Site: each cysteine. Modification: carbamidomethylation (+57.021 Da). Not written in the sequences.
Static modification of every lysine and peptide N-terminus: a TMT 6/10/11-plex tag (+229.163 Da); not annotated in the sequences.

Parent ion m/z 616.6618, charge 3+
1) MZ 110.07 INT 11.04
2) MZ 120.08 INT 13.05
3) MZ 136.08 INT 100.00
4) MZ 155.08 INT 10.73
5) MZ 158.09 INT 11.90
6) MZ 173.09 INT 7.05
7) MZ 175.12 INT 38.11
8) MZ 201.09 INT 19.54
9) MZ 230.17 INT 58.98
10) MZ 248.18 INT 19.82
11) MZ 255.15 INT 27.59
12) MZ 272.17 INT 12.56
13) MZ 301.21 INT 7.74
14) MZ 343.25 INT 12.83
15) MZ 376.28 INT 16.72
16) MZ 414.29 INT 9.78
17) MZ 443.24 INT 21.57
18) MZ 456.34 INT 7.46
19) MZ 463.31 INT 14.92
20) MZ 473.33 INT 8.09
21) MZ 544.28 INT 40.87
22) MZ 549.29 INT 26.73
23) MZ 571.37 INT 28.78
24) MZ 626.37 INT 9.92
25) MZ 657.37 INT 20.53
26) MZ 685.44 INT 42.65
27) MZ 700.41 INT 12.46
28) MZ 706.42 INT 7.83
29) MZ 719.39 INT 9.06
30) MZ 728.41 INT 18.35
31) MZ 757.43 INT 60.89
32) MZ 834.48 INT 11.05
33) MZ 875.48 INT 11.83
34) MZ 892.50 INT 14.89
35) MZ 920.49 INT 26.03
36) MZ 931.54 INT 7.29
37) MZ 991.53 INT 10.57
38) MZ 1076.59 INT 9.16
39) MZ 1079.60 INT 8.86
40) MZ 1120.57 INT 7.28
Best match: LLDEGYAEAITGNPR [99%]
Modifications: only the fixed ones; Calculated mass: 1846.9628 Da; Share of listed intensity explained: 69%; Bond coverage: 13 of 14; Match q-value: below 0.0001; Species: Synechococcus elongatus
Ions assigned: Imm-Y = 136.08; b5 = 757.43; whole tag = 230.17; y5 = 544.28; y1 = 175.12; b3 = 571.37; y2-NH3 = 255.15; b6 = 920.49; y4 = 443.24; y6 = 657.37; AE internal = 201.09; y7 = 728.41; a6 = 892.50; b1 = 343.25; y2 = 272.17; b4 = 700.41; y1-NH3 = 158.09; b7 = 991.53; b2 = 456.34; b8 = 1120.57; AE-CO internal = 173.09

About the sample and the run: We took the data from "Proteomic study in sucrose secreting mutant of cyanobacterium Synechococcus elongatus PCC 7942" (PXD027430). The sample was taken from Synechococcus elongatus PCC 7942 = FACHB-805. Peptides were produced with trypsin as the protease. Mass spectrometer used: Q Exactive HF.